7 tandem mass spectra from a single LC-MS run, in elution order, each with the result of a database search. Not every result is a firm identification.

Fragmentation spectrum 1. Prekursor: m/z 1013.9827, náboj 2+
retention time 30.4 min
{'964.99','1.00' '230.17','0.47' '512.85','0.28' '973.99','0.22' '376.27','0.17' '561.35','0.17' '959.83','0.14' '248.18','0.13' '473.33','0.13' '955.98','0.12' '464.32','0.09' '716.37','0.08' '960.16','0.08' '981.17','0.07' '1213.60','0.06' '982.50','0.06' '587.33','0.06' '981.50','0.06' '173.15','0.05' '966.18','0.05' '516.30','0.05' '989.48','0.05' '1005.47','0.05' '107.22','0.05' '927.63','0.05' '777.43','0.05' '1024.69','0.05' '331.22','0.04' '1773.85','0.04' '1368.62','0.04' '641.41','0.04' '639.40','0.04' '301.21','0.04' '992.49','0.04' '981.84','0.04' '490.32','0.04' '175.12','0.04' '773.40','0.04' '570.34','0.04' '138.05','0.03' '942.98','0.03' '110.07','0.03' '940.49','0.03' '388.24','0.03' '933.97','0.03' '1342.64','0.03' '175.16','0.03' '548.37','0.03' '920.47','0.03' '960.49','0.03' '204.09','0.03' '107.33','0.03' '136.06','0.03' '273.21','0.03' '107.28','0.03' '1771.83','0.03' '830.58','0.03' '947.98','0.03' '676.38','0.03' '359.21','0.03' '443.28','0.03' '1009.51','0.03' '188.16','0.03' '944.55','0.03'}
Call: [TMT6plex]-TGQAEGFS[Phospho]YTDANK[TMT6plex]
Certainty: confident, 99%
Precursor error: +2.9 ppm
Taxon: Danio rerio
Precursor neutral mass: 2025.951 Da
Fragment matches:
{'964.99','1.00'(p-98^2) '230.17','0.47'(whole tag) '512.85','0.28'(unknown) '973.99','0.22'(unknown) '376.27','0.17'(y1) '561.35','0.17'(y3) '959.83','0.14'(unknown) '248.18','0.13'(unknown) '473.33','0.13'(unknown) '955.98','0.12'(unknown) '464.32','0.09'(unknown) '716.37','0.08'(b5) '960.16','0.08'(unknown) '981.17','0.07'(unknown) '1213.60','0.06'(y9-98) '982.50','0.06'(unknown) '587.33','0.06'(b4) '981.50','0.06'(unknown) '173.15','0.05'(unknown) '966.18','0.05'(unknown) '516.30','0.05'(b3) '989.48','0.05'(b8-98) '1005.47','0.05'(p-17^2) '107.22','0.05'(unknown) '927.63','0.05'(unknown) '777.43','0.05'(y5) '1024.69','0.05'(unknown) '331.22','0.04'(b1) '1773.85','0.04'(unknown) '1368.62','0.04'(b11-98) '641.41','0.04'(unknown) '639.40','0.04'(unknown) '301.21','0.04'(unknown) '992.49','0.04'(unknown) '981.84','0.04'(unknown) '490.32','0.04'(y2) '175.12','0.04'(unknown) '773.40','0.04'(b6) '570.34','0.04'(unknown) '138.05','0.03'(unknown) '942.98','0.03'(unknown) '110.07','0.03'(unknown) '940.49','0.03'(y6) '388.24','0.03'(b2) '933.97','0.03'(unknown) '1342.64','0.03'(y10-98) '175.16','0.03'(unknown) '548.37','0.03'(unknown) '920.47','0.03'(b7) '960.49','0.03'(unknown) '204.09','0.03'(unknown) '107.33','0.03'(unknown) '136.06','0.03'(unknown) '273.21','0.03'(unknown) '107.28','0.03'(unknown) '1771.83','0.03'(unknown) '830.58','0.03'(unknown) '947.98','0.03'(unknown) '676.38','0.03'(y4) '359.21','0.03'(unknown) '443.28','0.03'(unknown) '1009.51','0.03'(y7-98) '188.16','0.03'(unknown) '944.55','0.03'(unknown)}

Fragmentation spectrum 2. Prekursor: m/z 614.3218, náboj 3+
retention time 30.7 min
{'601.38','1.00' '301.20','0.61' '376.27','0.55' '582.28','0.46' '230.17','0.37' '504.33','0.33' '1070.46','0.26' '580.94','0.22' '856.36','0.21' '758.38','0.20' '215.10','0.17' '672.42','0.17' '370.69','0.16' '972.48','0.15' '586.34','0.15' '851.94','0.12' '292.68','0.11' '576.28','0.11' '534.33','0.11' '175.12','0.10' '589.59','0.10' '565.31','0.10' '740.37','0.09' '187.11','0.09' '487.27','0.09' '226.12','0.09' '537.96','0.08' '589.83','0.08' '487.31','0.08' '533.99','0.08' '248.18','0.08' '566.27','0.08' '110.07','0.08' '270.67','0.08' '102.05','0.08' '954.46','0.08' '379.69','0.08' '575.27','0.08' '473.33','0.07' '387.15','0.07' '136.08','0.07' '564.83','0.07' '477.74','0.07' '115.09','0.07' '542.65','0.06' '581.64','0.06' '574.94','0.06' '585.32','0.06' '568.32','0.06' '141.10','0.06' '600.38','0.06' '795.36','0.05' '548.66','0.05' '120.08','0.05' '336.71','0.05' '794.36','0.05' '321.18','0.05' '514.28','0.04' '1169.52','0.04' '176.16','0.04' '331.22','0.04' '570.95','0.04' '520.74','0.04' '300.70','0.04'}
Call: [TMT6plex]-TSS[Phospho]VGDVDVAPQK[TMT6plex]
Certainty: tentative, 50%
Close rivals: [TMT6plex]-TS[Phospho]SVGDVDVAPQK[TMT6plex] (tentative, 45%)
The fragments leave the site open.
Taxon: Danio rerio
Precursor neutral mass: 1839.944 Da
Fragment matches for the leading candidate:
{'601.38','1.00'(y3) '301.20','0.61'(y3^2) '376.27','0.55'(y1) '582.28','0.46'(unknown) '230.17','0.37'(whole tag) '504.33','0.33'(y2) '1070.46','0.26'(b8) '580.94','0.22'(unknown) '856.36','0.21'(b6) '758.38','0.20'(b6-98) '215.10','0.17'(int(DV)) '672.42','0.17'(y4) '370.69','0.16'(unknown) '972.48','0.15'(b8-98) '586.34','0.15'(b4-98) '851.94','0.12'(unknown) '292.68','0.11'(y3-17^2) '576.28','0.11'(unknown) '534.33','0.11'(unknown) '175.12','0.10'(unknown) '589.59','0.10'(unknown) '565.31','0.10'(unknown) '740.37','0.09'(unknown) '187.11','0.09'(int(DV-28)) '487.27','0.09'(b3-98) '226.12','0.09'(int(PQ)) '537.96','0.08'(unknown) '589.83','0.08'(unknown) '487.31','0.08'(y2-17) '533.99','0.08'(unknown) '248.18','0.08'(unknown) '566.27','0.08'(unknown) '110.07','0.08'(unknown) '270.67','0.08'(unknown) '102.05','0.08'(unknown) '954.46','0.08'(unknown) '379.69','0.08'(unknown) '575.27','0.08'(unknown) '473.33','0.07'(unknown) '387.15','0.07'(int(GDVD)) '136.08','0.07'(unknown) '564.83','0.07'(unknown) '477.74','0.07'(unknown) '115.09','0.07'(unknown) '542.65','0.06'(unknown) '581.64','0.06'(unknown) '574.94','0.06'(unknown) '585.32','0.06'(unknown) '568.32','0.06'(unknown) '141.10','0.06'(unknown) '600.38','0.06'(unknown) '795.36','0.05'(unknown) '548.66','0.05'(unknown) '120.08','0.05'(unknown) '336.71','0.05'(y4^2) '794.36','0.05'(unknown) '321.18','0.05'(unknown) '514.28','0.04'(unknown) '1169.52','0.04'(b9) '176.16','0.04'(unknown) '331.22','0.04'(b1) '570.95','0.04'(unknown) '520.74','0.04'(unknown) '300.70','0.04'(unknown)}

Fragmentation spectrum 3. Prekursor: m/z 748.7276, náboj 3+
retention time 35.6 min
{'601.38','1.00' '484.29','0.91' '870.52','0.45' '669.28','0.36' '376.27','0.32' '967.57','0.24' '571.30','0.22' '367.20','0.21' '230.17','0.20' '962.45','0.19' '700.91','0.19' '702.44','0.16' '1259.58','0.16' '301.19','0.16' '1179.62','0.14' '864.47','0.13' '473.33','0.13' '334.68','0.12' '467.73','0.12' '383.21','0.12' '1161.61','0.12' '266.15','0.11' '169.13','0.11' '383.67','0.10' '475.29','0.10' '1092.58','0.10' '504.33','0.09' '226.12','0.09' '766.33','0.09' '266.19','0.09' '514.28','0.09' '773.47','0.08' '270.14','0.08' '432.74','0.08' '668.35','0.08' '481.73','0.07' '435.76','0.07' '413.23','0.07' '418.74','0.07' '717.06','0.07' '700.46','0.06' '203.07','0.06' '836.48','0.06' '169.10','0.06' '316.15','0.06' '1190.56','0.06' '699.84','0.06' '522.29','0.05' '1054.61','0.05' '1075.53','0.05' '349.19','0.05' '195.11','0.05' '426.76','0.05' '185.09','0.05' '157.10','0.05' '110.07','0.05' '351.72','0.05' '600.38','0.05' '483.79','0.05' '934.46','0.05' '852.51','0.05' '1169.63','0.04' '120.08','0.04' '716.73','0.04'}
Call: [TMT6plex]-GGS[Phospho]TGPPVLDSPPATPQK[TMT6plex]
Certainty: fairly confident, 90%
Close rivals: [TMT6plex]-GGST[Phospho]GPPVLDSPPATPQK[TMT6plex] (doubtful, 10%)
The fragments leave the site open.
Precursor error: +0.2 ppm
Taxon: Danio rerio
Precursor neutral mass: 2243.161 Da
Fragment matches for the leading candidate:
{'601.38','1.00'(y3) '484.29','0.91'(y7^2) '870.52','0.45'(y6) '669.28','0.36'(b5) '376.27','0.32'(y1) '967.57','0.24'(y7) '571.30','0.22'(b5-98) '367.20','0.21'(int(PPAT)) '230.17','0.20'(whole tag) '962.45','0.19'(b8) '700.91','0.19'(unknown) '702.44','0.16'(y4) '1259.58','0.16'(b11-18) '301.19','0.16'(y3^2) '1179.62','0.14'(b11-98) '864.47','0.13'(b8-98) '473.33','0.13'(unknown) '334.68','0.12'(unknown) '467.73','0.12'(unknown) '383.21','0.12'(unknown) '1161.61','0.12'(unknown) '266.15','0.11'(int(PPA)) '169.13','0.11'(unknown) '383.67','0.10'(unknown) '475.29','0.10'(y7-18^2) '1092.58','0.10'(b10-98) '504.33','0.09'(y2) '226.12','0.09'(int(PQ)) '766.33','0.09'(b6) '266.19','0.09'(unknown) '514.28','0.09'(b4-98) '773.47','0.08'(y5) '270.14','0.08'(int(PAT)) '432.74','0.08'(unknown) '668.35','0.08'(b6-98) '481.73','0.07'(unknown) '435.76','0.07'(y6^2) '413.23','0.07'(b3-98) '418.74','0.07'(unknown) '717.06','0.07'(unknown) '700.46','0.06'(unknown) '203.07','0.06'(int(DS)) '836.48','0.06'(unknown) '169.10','0.06'(int(PA)) '316.15','0.06'(int(LDS)) '1190.56','0.06'(b10) '699.84','0.06'(unknown) '522.29','0.05'(int(PPVLD)) '1054.61','0.05'(y8) '1075.53','0.05'(b9) '349.19','0.05'(unknown) '195.11','0.05'(int(PP)) '426.76','0.05'(y6-18^2) '185.09','0.05'(int(SP)) '157.10','0.05'(int(SP-28)) '110.07','0.05'(unknown) '351.72','0.05'(y4^2) '600.38','0.05'(unknown) '483.79','0.05'(unknown) '934.46','0.05'(a8) '852.51','0.05'(y6-18) '1169.63','0.04'(y9) '120.08','0.04'(unknown) '716.73','0.04'(unknown)}

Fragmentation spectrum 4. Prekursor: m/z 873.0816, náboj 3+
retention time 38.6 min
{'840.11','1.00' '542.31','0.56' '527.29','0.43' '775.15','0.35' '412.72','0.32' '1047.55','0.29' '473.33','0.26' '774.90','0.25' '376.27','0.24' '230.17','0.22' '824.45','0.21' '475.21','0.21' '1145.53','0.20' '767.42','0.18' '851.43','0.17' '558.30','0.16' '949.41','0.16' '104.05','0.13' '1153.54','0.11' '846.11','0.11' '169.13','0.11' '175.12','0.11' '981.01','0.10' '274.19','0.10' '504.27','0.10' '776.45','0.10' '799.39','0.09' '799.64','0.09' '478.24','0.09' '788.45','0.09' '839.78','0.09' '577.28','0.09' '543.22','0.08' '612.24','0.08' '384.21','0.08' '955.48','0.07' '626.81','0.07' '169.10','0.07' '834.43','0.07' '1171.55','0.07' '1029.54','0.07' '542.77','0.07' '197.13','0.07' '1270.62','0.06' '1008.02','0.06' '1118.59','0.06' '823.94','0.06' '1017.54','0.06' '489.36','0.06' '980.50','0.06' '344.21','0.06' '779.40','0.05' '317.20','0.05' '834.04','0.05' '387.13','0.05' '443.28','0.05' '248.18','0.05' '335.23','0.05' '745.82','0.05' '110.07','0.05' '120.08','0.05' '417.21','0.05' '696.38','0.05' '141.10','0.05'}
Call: [TMT6plex]-SPQPGAGMESVMAPVPASS[Phospho]PPSAR
Certainty: leaning, 80%
Close rivals: [TMT6plex]-SPQPGAGMESVMAPVPAS[Phospho]SPPSAR (doubtful, 15%)
The fragments leave the site open.
Taxon: Danio rerio
Precursor neutral mass: 2616.223 Da
Fragment matches for the leading candidate:
{'840.11','1.00'(unknown) '542.31','0.56'(b3) '527.29','0.43'(y5) '775.15','0.35'(unknown) '412.72','0.32'(unknown) '1047.55','0.29'(y11-98) '473.33','0.26'(unknown) '774.90','0.25'(unknown) '376.27','0.24'(unknown) '230.17','0.22'(whole tag) '824.45','0.21'(b7) '475.21','0.21'(y9^2) '1145.53','0.20'(y11) '767.42','0.18'(b6) '851.43','0.17'(y9-98) '558.30','0.16'(unknown) '949.41','0.16'(y9) '104.05','0.13'(immonium M) '1153.54','0.11'(b10-18) '846.11','0.11'(unknown) '169.13','0.11'(unknown) '175.12','0.11'(y1) '981.01','0.10'(unknown) '274.19','0.10'(unknown) '504.27','0.10'(unknown) '776.45','0.10'(unknown) '799.39','0.09'(unknown) '799.64','0.09'(unknown) '478.24','0.09'(unknown) '788.45','0.09'(unknown) '839.78','0.09'(unknown) '577.28','0.09'(unknown) '543.22','0.08'(int(PGAGME)) '612.24','0.08'(unknown) '384.21','0.08'(unknown) '955.48','0.07'(b8) '626.81','0.07'(unknown) '169.10','0.07'(unknown) '834.43','0.07'(unknown) '1171.55','0.07'(b10) '1029.54','0.07'(unknown) '542.77','0.07'(unknown) '197.13','0.07'(unknown) '1270.62','0.06'(b11) '1008.02','0.06'(unknown) '1118.59','0.06'(y12-98) '823.94','0.06'(unknown) '1017.54','0.06'(unknown) '489.36','0.06'(unknown) '980.50','0.06'(unknown) '344.21','0.06'(unknown) '779.40','0.05'(unknown) '317.20','0.05'(b1) '834.04','0.05'(unknown) '387.13','0.05'(unknown) '443.28','0.05'(unknown) '248.18','0.05'(unknown) '335.23','0.05'(unknown) '745.82','0.05'(unknown) '110.07','0.05'(unknown) '120.08','0.05'(unknown) '417.21','0.05'(unknown) '696.38','0.05'(b5) '141.10','0.05'(unknown)}

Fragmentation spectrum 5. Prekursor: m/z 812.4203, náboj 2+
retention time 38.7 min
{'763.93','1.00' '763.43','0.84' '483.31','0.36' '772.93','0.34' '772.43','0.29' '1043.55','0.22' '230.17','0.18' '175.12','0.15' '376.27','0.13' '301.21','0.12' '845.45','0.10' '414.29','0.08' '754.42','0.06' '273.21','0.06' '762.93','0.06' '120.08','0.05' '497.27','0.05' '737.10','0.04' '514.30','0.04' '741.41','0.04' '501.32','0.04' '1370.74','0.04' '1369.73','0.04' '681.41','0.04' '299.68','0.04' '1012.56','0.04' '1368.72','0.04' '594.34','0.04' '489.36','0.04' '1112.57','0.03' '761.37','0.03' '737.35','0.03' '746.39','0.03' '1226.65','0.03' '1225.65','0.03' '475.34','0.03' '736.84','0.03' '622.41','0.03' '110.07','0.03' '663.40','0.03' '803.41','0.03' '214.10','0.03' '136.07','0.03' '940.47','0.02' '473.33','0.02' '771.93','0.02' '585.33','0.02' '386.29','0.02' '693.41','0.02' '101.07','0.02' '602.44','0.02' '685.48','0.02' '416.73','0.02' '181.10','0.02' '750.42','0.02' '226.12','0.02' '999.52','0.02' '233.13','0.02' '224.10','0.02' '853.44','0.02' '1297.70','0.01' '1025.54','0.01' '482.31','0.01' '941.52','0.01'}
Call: [TMT6plex]-ALS[Phospho]PTPYAPLER
Certainty: confident, 98%
Precursor error: -0.7 ppm
Taxon: Danio rerio
Precursor neutral mass: 1622.826 Da
Fragment matches:
{'763.93','1.00'(p-98^2 13C) '763.43','0.84'(p-98^2) '483.31','0.36'(b3-98) '772.93','0.34'(unknown) '772.43','0.29'(unknown) '1043.55','0.22'(y9) '230.17','0.18'(whole tag) '175.12','0.15'(y1) '376.27','0.13'(unknown) '301.21','0.12'(b1) '845.45','0.10'(y7) '414.29','0.08'(b2) '754.42','0.06'(unknown) '273.21','0.06'(a1) '762.93','0.06'(unknown) '120.08','0.05'(unknown) '497.27','0.05'(y4-17) '737.10','0.04'(unknown) '514.30','0.04'(y4) '741.41','0.04'(unknown) '501.32','0.04'(unknown) '1370.74','0.04'(unknown) '1369.73','0.04'(unknown) '681.41','0.04'(b5-98) '299.68','0.04'(unknown) '1012.56','0.04'(b8-98) '1368.72','0.04'(unknown) '594.34','0.04'(unknown) '489.36','0.04'(unknown) '1112.57','0.03'(y10-98) '761.37','0.03'(b5-18) '737.35','0.03'(unknown) '746.39','0.03'(unknown) '1226.65','0.03'(y11-98 13C) '1225.65','0.03'(y11-98) '475.34','0.03'(unknown) '736.84','0.03'(unknown) '622.41','0.03'(unknown) '110.07','0.03'(unknown) '663.40','0.03'(unknown) '803.41','0.03'(p-18^2) '214.10','0.03'(unknown) '136.07','0.03'(immonium Y) '940.47','0.02'(unknown) '473.33','0.02'(unknown) '771.93','0.02'(unknown) '585.33','0.02'(y5) '386.29','0.02'(a2) '693.41','0.02'(unknown) '101.07','0.02'(unknown) '602.44','0.02'(unknown) '685.48','0.02'(unknown) '416.73','0.02'(unknown) '181.10','0.02'(unknown) '750.42','0.02'(unknown) '226.12','0.02'(unknown) '999.52','0.02'(unknown) '233.13','0.02'(unknown) '224.10','0.02'(unknown) '853.44','0.02'(unknown) '1297.70','0.01'(unknown) '1025.54','0.01'(y9-18) '482.31','0.01'(unknown) '941.52','0.01'(b7-98)}

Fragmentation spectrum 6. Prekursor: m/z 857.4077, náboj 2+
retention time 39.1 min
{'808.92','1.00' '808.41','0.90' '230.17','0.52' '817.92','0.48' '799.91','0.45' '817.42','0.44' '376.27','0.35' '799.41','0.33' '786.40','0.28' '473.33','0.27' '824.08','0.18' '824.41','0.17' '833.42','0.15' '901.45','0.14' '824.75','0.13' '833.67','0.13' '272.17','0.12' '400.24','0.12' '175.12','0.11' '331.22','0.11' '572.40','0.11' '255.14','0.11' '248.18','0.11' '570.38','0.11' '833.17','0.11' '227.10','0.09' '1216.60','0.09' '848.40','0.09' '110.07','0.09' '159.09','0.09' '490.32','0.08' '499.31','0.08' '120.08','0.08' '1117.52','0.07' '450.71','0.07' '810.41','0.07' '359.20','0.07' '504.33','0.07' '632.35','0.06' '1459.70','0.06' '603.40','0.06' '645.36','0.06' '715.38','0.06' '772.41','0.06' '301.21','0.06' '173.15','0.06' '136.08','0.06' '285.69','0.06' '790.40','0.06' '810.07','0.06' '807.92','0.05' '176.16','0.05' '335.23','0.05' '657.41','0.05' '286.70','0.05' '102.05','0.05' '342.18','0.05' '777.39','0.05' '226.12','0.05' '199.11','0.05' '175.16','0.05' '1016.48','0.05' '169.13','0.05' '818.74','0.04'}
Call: [TMT6plex]-TS[Phospho]VTDENWLSPR
Certainty: confident, 98%
Precursor error: +2.0 ppm
Taxon: Danio rerio
Precursor neutral mass: 1712.801 Da
Fragment matches:
{'808.92','1.00'(p-98^2 13C) '808.41','0.90'(p-98^2) '230.17','0.52'(whole tag) '817.92','0.48'(unknown) '799.91','0.45'(unknown) '817.42','0.44'(unknown) '376.27','0.35'(unknown) '799.41','0.33'(unknown) '786.40','0.28'(unknown) '473.33','0.27'(unknown) '824.08','0.18'(unknown) '824.41','0.17'(unknown) '833.42','0.15'(unknown) '901.45','0.14'(y7) '824.75','0.13'(unknown) '833.67','0.13'(unknown) '272.17','0.12'(y2) '400.24','0.12'(b2-98) '175.12','0.11'(y1) '331.22','0.11'(b1) '572.40','0.11'(unknown) '255.14','0.11'(y2-17) '248.18','0.11'(unknown) '570.38','0.11'(unknown) '833.17','0.11'(unknown) '227.10','0.09'(unknown) '1216.60','0.09'(y10) '848.40','0.09'(p-18^2) '110.07','0.09'(unknown) '159.09','0.09'(immonium W) '490.32','0.08'(unknown) '499.31','0.08'(b3-98) '120.08','0.08'(unknown) '1117.52','0.07'(y9) '450.71','0.07'(unknown) '810.41','0.07'(unknown) '359.20','0.07'(y3) '504.33','0.07'(unknown) '632.35','0.06'(unknown) '1459.70','0.06'(unknown) '603.40','0.06'(unknown) '645.36','0.06'(unknown) '715.38','0.06'(b5-98) '772.41','0.06'(y6) '301.21','0.06'(unknown) '173.15','0.06'(unknown) '136.08','0.06'(unknown) '285.69','0.06'(unknown) '790.40','0.06'(unknown) '810.07','0.06'(unknown) '807.92','0.05'(unknown) '176.16','0.05'(unknown) '335.23','0.05'(unknown) '657.41','0.05'(unknown) '286.70','0.05'(unknown) '102.05','0.05'(immonium E) '342.18','0.05'(y3-17) '777.39','0.05'(unknown) '226.12','0.05'(unknown) '199.11','0.05'(unknown) '175.16','0.05'(unknown) '1016.48','0.05'(y8) '169.13','0.05'(unknown) '818.74','0.04'(unknown)}

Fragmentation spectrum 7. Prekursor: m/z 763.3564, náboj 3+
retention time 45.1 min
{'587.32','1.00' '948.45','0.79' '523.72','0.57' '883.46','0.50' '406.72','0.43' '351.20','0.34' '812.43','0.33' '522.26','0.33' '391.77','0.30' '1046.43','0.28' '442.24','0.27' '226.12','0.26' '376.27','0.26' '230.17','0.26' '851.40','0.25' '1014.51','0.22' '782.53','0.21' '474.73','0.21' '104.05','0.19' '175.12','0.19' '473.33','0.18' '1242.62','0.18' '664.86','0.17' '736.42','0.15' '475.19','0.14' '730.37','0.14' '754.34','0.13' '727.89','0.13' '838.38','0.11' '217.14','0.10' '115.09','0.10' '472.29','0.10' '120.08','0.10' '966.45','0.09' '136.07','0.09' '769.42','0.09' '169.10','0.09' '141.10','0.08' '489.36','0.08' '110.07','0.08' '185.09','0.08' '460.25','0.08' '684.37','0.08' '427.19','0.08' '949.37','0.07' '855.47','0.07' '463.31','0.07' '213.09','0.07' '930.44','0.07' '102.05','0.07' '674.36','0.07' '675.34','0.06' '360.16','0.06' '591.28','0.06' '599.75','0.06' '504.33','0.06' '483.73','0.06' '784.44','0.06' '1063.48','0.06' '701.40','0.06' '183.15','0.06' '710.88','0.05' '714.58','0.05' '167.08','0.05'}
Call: [TMT6plex]-LEDPQAMIDPPYS[Phospho]PSYR
Certainty: confident, 98%
Precursor error: +1.7 ppm
Taxon: Danio rerio
Precursor neutral mass: 2287.047 Da
Fragment matches:
{'587.32','1.00'(b3) '948.45','0.79'(y8-98) '523.72','0.57'(y8^2) '883.46','0.50'(b6) '406.72','0.43'(unknown) '351.20','0.34'(unknown) '812.43','0.33'(b5) '522.26','0.33'(y4) '391.77','0.30'(unknown) '1046.43','0.28'(y8) '442.24','0.27'(unknown) '226.12','0.26'(int(PQ)) '376.27','0.26'(unknown) '230.17','0.26'(whole tag) '851.40','0.25'(y7-98) '1014.51','0.22'(b7) '782.53','0.21'(unknown) '474.73','0.21'(y8-98^2) '104.05','0.19'(immonium M) '175.12','0.19'(y1) '473.33','0.18'(unknown) '1242.62','0.18'(b9) '664.86','0.17'(unknown) '736.42','0.15'(unknown) '475.19','0.14'(y7^2) '730.37','0.14'(unknown) '754.34','0.13'(y6-98) '727.89','0.13'(unknown) '838.38','0.11'(unknown) '217.14','0.10'(unknown) '115.09','0.10'(unknown) '472.29','0.10'(b2) '120.08','0.10'(unknown) '966.45','0.09'(unknown) '136.07','0.09'(immonium Y) '769.42','0.09'(unknown) '169.10','0.09'(unknown) '141.10','0.08'(unknown) '489.36','0.08'(unknown) '110.07','0.08'(unknown) '185.09','0.08'(int(PS)) '460.25','0.08'(unknown) '684.37','0.08'(b4) '427.19','0.08'(unknown) '949.37','0.07'(y7) '855.47','0.07'(a6) '463.31','0.07'(unknown) '213.09','0.07'(int(DP)) '930.44','0.07'(unknown) '102.05','0.07'(immonium E) '674.36','0.07'(unknown) '675.34','0.06'(unknown) '360.16','0.06'(int(MID)) '591.28','0.06'(y5-98) '599.75','0.06'(unknown) '504.33','0.06'(unknown) '483.73','0.06'(unknown) '784.44','0.06'(a5) '1063.48','0.06'(y9-98) '701.40','0.06'(unknown) '183.15','0.06'(unknown) '710.88','0.05'(unknown) '714.58','0.05'(unknown) '167.08','0.05'(int(PS-18))}

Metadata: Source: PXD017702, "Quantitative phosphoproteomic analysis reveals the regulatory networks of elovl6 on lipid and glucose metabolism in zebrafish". The sample analysed here came from Danio rerio. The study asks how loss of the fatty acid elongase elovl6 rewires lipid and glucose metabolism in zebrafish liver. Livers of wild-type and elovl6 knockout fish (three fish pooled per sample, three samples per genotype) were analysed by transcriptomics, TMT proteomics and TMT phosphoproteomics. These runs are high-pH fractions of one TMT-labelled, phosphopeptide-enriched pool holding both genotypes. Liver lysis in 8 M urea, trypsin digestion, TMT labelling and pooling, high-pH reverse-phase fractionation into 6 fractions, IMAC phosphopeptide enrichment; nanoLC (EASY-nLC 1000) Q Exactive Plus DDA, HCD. Sample details: material: liver; extract: IMAC phosphopeptide enrichment; tmt mix: wild type and elovl6 knockout livers. Protease for the digest: trypsin. Instrument = Q Exactive Plus; fragmentation = HCD.